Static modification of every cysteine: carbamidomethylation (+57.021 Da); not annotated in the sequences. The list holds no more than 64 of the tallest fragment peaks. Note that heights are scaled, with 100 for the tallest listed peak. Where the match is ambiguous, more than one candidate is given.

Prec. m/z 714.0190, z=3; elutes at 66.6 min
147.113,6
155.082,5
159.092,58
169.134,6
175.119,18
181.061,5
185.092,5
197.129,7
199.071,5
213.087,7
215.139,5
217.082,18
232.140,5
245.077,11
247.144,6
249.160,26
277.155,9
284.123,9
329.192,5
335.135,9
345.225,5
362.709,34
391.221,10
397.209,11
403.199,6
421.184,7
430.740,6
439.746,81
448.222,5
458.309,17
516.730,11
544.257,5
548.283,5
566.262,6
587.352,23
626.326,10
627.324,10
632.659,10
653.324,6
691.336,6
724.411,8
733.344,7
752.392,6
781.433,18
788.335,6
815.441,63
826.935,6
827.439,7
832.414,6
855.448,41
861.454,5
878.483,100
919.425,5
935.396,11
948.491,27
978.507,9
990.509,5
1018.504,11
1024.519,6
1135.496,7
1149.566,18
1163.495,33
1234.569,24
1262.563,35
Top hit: DEWGGSRFPMVPGHEIIGR
Assignment confidence: very high, 99%
PTMs: none; Precursor mass error: +1.5 ppm; Cleavages seen: 15 of 18; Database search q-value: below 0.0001; Protein's organism: Myxococcus xanthus; Measured neutral mass: 2139.035 Da; Residues the ladder does not order: D1-E2, G5-R7
Annotated peaks: 155.08 PG internal, 159.09 imm(W), 169.13 VP-CO internal, 175.12 y1, 197.13 VP internal, 217.08 a2, 232.14 y2, 245.08 b2, 345.23 y3, 362.71 y6++, 391.22 y7++, 421.18 PGHE internal, 430.74 y8-H2O++, 439.75 y8++, 458.31 y4, 516.73 b9++, 587.35 y5, 632.66 y17+++, 724.41 y6, 781.43 y7, 788.34 b7, 826.94 y15++, 827.44 y15++ isotope, 855.45 y16++, 861.45 y8-NH3, 878.48 y8, 935.40 b8, 948.49 y17++, 1135.50 a10, 1163.50 b10, 1234.57 a11, 1262.56 b11

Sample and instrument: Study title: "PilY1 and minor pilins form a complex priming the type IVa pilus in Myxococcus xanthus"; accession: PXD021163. Derived from Myxococcus xanthus DK 1622. The sample: strain: DK1622 derivative. Proteins were proteolysed with trypsin. Acquisition instrument: Q Exactive.